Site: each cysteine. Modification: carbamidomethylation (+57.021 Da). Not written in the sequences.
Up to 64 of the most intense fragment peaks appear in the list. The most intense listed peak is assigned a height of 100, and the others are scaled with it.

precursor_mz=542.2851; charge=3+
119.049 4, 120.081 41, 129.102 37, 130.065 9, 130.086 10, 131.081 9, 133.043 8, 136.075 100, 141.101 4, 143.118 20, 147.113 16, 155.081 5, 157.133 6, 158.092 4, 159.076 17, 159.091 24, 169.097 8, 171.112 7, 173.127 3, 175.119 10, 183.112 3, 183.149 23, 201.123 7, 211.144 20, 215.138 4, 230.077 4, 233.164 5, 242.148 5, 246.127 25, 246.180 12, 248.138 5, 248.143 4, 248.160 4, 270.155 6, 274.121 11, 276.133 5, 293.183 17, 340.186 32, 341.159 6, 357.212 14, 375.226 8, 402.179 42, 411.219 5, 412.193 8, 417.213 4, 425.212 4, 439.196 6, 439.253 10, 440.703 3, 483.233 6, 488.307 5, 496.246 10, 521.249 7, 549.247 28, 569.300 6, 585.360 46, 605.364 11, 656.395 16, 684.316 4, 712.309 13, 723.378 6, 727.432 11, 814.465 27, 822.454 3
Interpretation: CIQFYVSAAPIEVK
Match confidence: almost certain
Elemental formula: C75H117N17O21S | Mass error: +0.2 ppm | Share of listed intensity explained: 77% | Bond coverage: 12 of 13 | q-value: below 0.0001 | From protein: Long-chain acyl-CoA synthetase 4 (U5TS58) | Protein positions: 386-399 | Taxon: Phaeodactylum tricornutum | Order not fixed by the main ion series: C1-I2
Annotation:
120.081	imm F
129.102	y1-H2O
130.086	y1-NH3
131.081	int(SA-CO)
133.043	a1
136.075	imm Y
141.101	int(AP-CO)
147.113	y1
159.076	int(SA)
169.097	int(AP)
183.149	int(PI-CO)
211.144	int(PI)
242.148	int(IQ)
246.127	a2
246.180	y2
248.138	int(QF-CO)
274.121	b2
276.133	int(QF)
293.183	y5++
340.186	int(PIE)
357.212	y3-H2O
375.226	y3
402.179	b3
411.219	int(APIE)
439.196	int(QFY)
439.253	int(PIEV)
488.307	y4
521.249	a4
549.247	b4
585.360	y5
656.395	y6
684.316	a5
712.309	b5
727.432	y7
814.465	y8

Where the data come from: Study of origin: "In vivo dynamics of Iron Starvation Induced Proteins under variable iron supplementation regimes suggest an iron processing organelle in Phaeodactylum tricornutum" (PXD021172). This sample is of Phaeodactylum tricornutum origin. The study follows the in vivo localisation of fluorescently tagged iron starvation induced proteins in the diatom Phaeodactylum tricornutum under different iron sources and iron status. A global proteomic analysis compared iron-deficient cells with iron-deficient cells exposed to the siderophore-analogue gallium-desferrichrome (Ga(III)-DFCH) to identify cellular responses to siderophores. Proteins were digested with trypsin. What were the spectra measured on? Q Exactive Plus.